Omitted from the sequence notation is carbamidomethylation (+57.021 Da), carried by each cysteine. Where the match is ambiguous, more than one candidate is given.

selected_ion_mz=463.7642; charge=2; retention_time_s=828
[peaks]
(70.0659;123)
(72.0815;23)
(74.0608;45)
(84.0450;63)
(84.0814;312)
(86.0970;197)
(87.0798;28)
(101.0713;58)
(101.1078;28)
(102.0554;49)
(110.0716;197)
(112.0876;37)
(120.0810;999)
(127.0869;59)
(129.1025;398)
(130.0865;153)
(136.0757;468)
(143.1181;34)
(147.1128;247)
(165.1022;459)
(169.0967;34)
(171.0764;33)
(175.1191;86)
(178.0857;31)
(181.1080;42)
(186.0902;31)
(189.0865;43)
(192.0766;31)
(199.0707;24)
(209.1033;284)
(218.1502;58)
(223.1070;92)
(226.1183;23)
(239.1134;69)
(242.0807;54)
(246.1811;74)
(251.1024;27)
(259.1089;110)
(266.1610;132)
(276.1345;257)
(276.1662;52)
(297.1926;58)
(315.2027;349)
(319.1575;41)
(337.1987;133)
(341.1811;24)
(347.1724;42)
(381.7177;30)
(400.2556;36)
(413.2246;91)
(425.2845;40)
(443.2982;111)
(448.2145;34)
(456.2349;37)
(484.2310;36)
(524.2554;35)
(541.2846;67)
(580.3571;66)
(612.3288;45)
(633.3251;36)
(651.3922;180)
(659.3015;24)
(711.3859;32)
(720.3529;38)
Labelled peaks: y1 = 147.11, y2 = 218.15, y3 = 315.20, y4 = 443.30, y5 = 580.36, y6 = 651.39, b2 = 276.13, b3 = 347.17, b4 = 484.23, b5 = 612.33, y1-H2O = 129.10, y1-NH3 = 130.09, y3-H2O = 297.19, y4-H2O = 425.28, y7-NH3++ = 381.72, b2-NH3 = 259.11, a4 = 456.23, int(PA) = 169.10, int(AH-CO) = 181.11, int(AH) = 209.10, int(HK) = 266.16, int(AHK) = 337.20, Imm-P = 70.07, Imm-Q-NH3 = 84.05, Imm-K-NH3 = 84.08, Imm-Q = 101.07, Imm-K = 101.11, Imm-H = 110.07, Imm-F = 120.08
First choice: FQAHKPAK (0.99)
Modifications: none
Calculated monoisotopic mass: 925.5134 Da
Protein match: Leydig cell tumor 10 kDa protein homolog (C19orf53, Q9UNZ5)
Protein positions: 8-15
Observed mass: 925.514 Da
Residues the ladder does not order: F1-Q2

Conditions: The biological material was derived from Homo sapiens. The sample: material: cell line; strain: OVKATE. For digestion, trypsin was used. Precursors were fragmented using HCD.